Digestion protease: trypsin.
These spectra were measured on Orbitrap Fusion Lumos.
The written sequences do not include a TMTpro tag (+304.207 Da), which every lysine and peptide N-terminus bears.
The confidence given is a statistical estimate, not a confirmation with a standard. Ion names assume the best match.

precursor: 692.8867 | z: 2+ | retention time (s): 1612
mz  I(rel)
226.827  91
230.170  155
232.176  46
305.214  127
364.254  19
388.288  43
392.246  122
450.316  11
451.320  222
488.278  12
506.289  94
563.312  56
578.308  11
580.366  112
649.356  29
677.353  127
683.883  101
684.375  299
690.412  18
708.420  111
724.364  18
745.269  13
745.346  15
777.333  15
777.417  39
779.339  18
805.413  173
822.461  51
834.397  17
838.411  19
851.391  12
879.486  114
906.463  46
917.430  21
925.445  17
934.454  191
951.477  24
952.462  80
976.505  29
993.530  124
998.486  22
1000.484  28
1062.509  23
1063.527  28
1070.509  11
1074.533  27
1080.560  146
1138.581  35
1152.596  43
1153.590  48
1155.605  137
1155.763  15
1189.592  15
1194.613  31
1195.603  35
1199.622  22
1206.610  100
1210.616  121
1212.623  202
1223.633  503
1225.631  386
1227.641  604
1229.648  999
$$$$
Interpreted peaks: 451.320 (y1 +K); 580.366 (y2 +E); 708.420 (y3 +Q); 822.461 (y4 +N); 879.486 (y5 +G); 993.530 (y6 +N); 392.246 (b1 +S); 506.289 (b2 +N); 563.312 (b3 +G); 677.353 (b4 +N); 805.413 (b5 +Q); 934.454 (b6 +E); 690.412 (y3-H2O); 976.505 (y6-NH3); 488.278 (b2-H2O); 917.430 (b6-NH3); 364.254 (a1); 649.356 (a4); 777.417 (a5); 906.463 (a6); 683.883 (precursor-H2O++); 684.375 (precursor-NH3++); 305.214 (intact tag)
Possible sequences:
1. SNGNQEK (prob. 0.99)
Modified residues: only the fixed ones | Molecular formula: C45[13C]14H99N13[15N]4O20 | Precursor error: -1.1 ppm | Explained intensity: 35% | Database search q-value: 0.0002 | Residues the ladder does not order: none